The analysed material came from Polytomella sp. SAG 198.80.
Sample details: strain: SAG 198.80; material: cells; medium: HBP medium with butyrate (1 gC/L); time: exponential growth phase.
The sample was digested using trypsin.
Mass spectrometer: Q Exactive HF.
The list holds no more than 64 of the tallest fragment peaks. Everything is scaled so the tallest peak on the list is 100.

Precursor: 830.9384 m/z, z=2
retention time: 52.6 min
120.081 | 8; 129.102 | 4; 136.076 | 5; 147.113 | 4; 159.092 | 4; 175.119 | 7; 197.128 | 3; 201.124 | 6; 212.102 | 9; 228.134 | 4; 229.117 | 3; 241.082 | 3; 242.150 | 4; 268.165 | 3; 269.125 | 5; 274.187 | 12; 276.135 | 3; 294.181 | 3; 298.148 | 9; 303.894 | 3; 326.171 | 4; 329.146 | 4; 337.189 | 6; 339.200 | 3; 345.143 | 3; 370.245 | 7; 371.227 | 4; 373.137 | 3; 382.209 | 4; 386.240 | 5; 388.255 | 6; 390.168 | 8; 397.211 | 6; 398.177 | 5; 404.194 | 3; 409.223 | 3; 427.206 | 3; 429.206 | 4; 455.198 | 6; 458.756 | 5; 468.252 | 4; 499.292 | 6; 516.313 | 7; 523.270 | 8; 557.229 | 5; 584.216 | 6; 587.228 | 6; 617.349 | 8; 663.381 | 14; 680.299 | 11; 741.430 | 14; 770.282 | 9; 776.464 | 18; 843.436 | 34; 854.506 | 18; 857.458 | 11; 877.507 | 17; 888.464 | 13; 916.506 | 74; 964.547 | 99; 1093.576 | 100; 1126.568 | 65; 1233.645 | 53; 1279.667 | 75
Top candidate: LGPNWESTLFQQLK
Estimated confidence: 99%
Calculated mass: 1659.8621 Da
Precursor error: +0.1 ppm
Matched intensity: 36%
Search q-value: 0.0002
Observed mass: 1659.862 Da
Residues the ladder does not order: L1-P3, W5-E6, Q12-L13
Peak labels: imm F at 120.081, y1-H2O at 129.102, y1 at 147.113, imm W at 159.092, int PN at 212.102, int QL at 242.150, b3 at 268.165, int GPN at 269.125, int FQ at 276.135, y3-H2O at 370.245, y3-NH3 at 371.227, b4 at 382.209, y3 at 388.255, int FQQ at 404.194, y4-NH3 at 499.292, y4 at 516.313, y5 at 663.381, b6-NH3 at 680.299, y6 at 776.464, y7 at 877.507, y8 at 964.547, y10 at 1279.667